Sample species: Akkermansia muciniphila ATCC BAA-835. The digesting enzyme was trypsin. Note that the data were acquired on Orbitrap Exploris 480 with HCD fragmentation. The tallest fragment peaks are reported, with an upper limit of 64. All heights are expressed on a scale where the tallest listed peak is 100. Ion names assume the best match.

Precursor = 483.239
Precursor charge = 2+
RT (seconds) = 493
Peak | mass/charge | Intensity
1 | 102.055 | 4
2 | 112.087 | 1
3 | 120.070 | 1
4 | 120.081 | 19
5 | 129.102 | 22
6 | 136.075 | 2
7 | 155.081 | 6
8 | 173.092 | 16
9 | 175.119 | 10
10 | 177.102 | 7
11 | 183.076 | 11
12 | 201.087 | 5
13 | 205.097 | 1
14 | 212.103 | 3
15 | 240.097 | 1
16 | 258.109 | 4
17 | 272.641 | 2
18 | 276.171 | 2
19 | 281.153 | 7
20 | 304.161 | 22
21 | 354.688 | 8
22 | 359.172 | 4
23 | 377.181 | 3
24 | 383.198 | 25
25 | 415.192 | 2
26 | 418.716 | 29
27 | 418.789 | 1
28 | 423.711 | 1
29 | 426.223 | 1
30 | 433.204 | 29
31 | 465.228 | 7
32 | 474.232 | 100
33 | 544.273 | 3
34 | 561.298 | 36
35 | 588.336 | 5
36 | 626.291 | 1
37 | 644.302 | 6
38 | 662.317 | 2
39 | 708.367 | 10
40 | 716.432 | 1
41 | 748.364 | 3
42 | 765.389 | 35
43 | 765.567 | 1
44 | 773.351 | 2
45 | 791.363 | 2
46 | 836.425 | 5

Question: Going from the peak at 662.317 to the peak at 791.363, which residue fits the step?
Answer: The match is glutamate (E): gap 129.046, residue mass 129.043.

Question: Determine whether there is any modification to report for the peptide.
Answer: No reportable modification.

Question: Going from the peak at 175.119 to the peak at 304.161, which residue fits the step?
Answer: The interval measures 129.042 and matches glutamate (E), residue mass 129.043.

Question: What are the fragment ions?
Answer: 102.06 -> a1, 112.09 -> imm(R-17), 120.08 -> imm(F), 173.09 -> a2, 175.12 -> y1, 177.10 -> int(GF-28), 183.08 -> b2-18, 201.09 -> b2, 205.10 -> int(GF), 240.10 -> b3-18, 258.11 -> b3, 272.64 -> y4-17(2+), 276.17 -> int(FK), 281.15 -> y4(2+), 304.16 -> y2, 354.69 -> y5(2+), 383.20 -> y6(2+), 415.19 -> y3-18, 418.72 -> y7(2+), 433.20 -> y3, 474.23 -> parent-18(2+), 544.27 -> y4-17, 561.30 -> y4, 644.30 -> b6-18, 662.32 -> b6, 708.37 -> y5, 748.36 -> y6-17, 765.39 -> y6, 773.35 -> b7-18, 791.36 -> b7, 836.43 -> y7

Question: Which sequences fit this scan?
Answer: EAGFKEER - 99%